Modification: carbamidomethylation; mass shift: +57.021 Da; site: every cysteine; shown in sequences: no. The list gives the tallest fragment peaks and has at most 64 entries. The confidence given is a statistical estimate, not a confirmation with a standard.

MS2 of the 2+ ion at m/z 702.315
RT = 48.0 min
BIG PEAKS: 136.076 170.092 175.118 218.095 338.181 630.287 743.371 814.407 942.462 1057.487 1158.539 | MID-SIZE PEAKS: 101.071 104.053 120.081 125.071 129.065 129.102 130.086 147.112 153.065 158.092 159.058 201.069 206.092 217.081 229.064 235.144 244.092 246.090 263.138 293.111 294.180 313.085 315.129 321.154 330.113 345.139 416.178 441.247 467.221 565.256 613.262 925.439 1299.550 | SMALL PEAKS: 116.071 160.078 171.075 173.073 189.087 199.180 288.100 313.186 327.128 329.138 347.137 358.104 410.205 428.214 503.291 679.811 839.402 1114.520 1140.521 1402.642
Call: NMTDQALYEYR
Confidence: firm
Competing matches: none found
Mods: none | Formula: C60H90N16O21S | Theoretical neutral mass: 1402.6187 Da | Bonds covered: 9 of 10 | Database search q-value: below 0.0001
Peak identities: 101.071 [imm. Q], 104.053 [imm. M], 136.076 [imm. Y], 158.092 [y1-NH3], 175.118 [y1], 189.087 [int(TD-CO)], 217.081 [int(TD)], 218.095 [a2], 229.064 [b2-NH3], 244.092 [int(DQ)], 246.090 [b2], 293.111 [int(YE)], 313.186 [int(QAL)], 315.129 [int(DQA)], 321.154 [y2-NH3], 327.128 [int(TDQ-H2O)], 330.113 [b3-NH3], 338.181 [y2], 345.139 [int(TDQ)], 347.137 [b3], 416.178 [int(TDQA)], 428.214 [int(DQAL)], 467.221 [y3], 613.262 [y4-NH3], 630.287 [y4], 743.371 [y5], 814.407 [y6], 925.439 [y7-NH3], 942.462 [y7], 1057.487 [y8], 1140.521 [y9-H2O], 1158.539 [y9]

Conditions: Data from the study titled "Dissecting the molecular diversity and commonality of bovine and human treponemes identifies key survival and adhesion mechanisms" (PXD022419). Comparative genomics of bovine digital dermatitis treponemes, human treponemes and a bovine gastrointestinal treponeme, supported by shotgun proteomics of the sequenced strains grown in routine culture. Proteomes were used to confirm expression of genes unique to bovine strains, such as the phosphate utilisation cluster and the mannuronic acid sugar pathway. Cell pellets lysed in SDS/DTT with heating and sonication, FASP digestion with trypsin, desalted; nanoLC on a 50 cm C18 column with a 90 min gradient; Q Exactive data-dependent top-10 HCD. Experimental condition: material: cell pellet. Cleavage enzyme: trypsin. The mass spectrometer was Q Exactive.